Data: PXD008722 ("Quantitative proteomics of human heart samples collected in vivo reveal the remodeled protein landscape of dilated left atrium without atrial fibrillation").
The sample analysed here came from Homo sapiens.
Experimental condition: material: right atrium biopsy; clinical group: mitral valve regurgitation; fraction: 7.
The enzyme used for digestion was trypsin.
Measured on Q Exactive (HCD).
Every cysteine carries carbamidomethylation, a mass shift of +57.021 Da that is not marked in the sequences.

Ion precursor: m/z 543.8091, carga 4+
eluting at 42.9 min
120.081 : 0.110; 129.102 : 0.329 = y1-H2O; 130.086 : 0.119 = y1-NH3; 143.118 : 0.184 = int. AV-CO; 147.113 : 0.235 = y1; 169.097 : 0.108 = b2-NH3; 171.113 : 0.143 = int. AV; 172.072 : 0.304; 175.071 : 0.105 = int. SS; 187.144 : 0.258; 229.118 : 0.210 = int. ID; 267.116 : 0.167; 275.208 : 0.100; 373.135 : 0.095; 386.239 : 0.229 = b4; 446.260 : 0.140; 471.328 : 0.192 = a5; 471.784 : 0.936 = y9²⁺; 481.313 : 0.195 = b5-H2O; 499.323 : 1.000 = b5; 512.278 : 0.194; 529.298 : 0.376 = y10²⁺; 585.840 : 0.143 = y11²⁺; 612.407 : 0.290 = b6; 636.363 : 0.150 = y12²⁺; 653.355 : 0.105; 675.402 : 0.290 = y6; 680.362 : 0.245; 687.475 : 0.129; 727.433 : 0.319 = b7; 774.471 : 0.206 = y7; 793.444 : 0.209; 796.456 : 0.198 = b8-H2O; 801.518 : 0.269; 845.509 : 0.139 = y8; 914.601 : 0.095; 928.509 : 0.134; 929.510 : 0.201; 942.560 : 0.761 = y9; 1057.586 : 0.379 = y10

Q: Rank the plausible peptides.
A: KGSLLIDSSTIDPAVSKELAK
Reliability: near certain, 99%
Could also be: n/a

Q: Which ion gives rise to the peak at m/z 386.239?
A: mz=386.239; ion=b4; description=the first 4 residues (KGSL), charge 1+

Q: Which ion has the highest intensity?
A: m/z 499.323 corresponds to b5, i.e. the first 5 residues (KGSLL), charge 1+.

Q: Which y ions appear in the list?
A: y1, y6, y7, y8, y9, y10, y11 and y12.